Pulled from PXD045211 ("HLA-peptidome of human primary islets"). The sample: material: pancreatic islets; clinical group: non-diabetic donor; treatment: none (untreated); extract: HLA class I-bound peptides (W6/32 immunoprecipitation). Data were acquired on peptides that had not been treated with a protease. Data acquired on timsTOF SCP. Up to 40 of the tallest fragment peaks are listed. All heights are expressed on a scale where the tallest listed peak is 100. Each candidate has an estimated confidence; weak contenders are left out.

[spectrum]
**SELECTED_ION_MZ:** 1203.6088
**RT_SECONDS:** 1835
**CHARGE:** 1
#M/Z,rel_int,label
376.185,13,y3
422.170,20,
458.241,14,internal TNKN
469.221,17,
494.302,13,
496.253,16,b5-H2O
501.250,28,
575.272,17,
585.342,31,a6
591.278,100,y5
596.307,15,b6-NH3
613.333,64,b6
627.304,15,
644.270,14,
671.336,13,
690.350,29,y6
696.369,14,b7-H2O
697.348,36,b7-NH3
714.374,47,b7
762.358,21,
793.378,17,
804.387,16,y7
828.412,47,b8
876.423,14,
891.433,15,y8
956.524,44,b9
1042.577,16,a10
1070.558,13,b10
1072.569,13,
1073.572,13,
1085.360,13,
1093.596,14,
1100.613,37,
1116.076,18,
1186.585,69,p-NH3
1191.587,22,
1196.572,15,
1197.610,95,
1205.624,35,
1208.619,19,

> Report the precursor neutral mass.
1202.602 Da. Working: subtract the proton mass 1.00728 from the m/z, then multiply by 1.

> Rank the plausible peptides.
LQASNVTNKND 0.99

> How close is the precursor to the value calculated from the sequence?
Error +10.3 ppm vs. calculated m/z 1203.5964.

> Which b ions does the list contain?
b6, b7, b8, b9 and b10.